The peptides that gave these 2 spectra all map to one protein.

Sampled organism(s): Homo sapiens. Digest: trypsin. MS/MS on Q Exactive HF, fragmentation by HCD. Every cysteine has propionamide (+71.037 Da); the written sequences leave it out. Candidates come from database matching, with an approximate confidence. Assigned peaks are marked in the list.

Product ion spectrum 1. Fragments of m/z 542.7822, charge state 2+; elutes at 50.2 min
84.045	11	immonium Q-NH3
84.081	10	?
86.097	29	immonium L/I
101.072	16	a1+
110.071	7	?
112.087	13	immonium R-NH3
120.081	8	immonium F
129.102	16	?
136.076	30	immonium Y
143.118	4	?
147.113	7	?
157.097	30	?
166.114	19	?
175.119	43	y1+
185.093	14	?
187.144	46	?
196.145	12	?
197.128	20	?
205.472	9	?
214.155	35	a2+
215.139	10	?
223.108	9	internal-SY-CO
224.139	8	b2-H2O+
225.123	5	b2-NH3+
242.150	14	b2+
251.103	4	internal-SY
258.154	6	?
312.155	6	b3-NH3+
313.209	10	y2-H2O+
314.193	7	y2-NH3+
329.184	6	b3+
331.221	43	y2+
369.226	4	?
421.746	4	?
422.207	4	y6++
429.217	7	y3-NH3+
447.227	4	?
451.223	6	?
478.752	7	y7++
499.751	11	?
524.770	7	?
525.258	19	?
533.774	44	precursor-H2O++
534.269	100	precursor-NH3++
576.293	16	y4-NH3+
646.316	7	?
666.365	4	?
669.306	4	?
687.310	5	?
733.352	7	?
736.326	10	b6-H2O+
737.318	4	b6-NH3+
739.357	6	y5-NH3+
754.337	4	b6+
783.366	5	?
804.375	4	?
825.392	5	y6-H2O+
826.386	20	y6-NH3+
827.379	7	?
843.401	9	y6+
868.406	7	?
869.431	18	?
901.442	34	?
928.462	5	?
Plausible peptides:
1. QLSYFDRR [99%]

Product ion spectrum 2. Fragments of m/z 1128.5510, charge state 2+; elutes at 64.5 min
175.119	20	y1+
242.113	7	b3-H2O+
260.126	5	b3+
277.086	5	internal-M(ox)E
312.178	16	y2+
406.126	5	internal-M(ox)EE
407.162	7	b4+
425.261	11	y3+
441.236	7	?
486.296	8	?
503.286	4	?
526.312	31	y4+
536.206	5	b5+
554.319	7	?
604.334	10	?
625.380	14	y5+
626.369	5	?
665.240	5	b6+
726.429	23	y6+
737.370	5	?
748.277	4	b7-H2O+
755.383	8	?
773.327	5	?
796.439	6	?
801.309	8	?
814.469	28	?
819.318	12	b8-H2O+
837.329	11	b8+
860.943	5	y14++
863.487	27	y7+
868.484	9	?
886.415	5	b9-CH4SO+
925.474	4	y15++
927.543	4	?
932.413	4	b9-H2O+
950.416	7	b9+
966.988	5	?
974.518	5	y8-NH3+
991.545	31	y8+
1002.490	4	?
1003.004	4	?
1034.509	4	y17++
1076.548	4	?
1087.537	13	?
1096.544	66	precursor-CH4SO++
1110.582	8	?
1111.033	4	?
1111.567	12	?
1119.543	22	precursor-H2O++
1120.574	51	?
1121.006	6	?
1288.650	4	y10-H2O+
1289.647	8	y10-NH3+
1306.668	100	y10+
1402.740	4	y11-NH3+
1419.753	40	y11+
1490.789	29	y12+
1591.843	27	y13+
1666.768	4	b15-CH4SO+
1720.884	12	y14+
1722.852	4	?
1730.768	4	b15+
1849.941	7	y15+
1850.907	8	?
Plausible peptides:
1. STAM(ox)EETAIWEQHTVTLHR [90%]

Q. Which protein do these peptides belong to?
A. Tight junction protein 1 (TJP1, Q07157).